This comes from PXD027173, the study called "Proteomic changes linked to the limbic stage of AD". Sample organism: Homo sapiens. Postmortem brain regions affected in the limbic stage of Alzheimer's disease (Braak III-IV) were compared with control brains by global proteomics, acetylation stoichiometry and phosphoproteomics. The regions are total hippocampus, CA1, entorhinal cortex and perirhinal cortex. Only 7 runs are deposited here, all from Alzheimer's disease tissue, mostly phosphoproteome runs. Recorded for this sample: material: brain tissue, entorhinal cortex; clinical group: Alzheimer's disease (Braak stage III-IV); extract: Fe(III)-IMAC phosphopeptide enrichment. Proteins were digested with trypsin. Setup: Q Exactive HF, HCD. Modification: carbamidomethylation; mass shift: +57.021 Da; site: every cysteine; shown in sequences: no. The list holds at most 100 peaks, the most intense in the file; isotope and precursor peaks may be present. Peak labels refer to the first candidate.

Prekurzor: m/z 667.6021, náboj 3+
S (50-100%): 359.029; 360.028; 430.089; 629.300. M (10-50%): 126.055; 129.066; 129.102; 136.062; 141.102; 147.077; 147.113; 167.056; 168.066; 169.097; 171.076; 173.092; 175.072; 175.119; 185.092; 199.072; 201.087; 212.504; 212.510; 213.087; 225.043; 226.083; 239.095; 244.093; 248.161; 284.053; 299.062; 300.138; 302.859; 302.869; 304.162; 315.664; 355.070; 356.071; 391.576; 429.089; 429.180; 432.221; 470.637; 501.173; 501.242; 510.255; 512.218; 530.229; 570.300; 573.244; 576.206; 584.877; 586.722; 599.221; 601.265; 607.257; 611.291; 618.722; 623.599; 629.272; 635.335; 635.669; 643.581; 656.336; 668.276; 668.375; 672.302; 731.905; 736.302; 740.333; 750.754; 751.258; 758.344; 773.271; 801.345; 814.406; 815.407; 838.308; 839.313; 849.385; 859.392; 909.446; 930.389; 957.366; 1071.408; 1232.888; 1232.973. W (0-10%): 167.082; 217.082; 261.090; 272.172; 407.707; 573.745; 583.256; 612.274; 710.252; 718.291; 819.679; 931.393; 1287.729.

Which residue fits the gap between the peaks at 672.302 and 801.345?
The gap comes to 129.043. The residue that fits is glutamate (E), residue mass 129.043.

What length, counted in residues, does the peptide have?
Length: 17 residues.

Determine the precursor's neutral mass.
It comes to 1999.784 Da, via (m/z − 1.00728) × 3.

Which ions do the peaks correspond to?
  141.102 a2
  169.097 b2
  175.119 y1
  300.138 b3
  304.162 y2
  429.180 b4
  432.221 y3
  501.242 y4-H3PO4
  512.218 b5-H2O
  530.229 b5
  583.256 b6-H2O
  599.221 y4
  601.265 b6
  629.300 y5-H3PO4
  672.302 b7
  710.252 y5-NH3
  758.344 y6-H3PO4
  801.345 b8
  838.308 y6-H2O
  839.313 y6-H2O M+1
  859.392 y7-H3PO4
  930.389 b9
  931.393 b9 M+1
  957.366 y7
  1071.408 y8

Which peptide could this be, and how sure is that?
PAMETAAEENTEQS(+79.97)QER - 99%

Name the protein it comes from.
Neuronal membrane glycoprotein M6-b (GPM6B, Q13491), residues 3 to 19.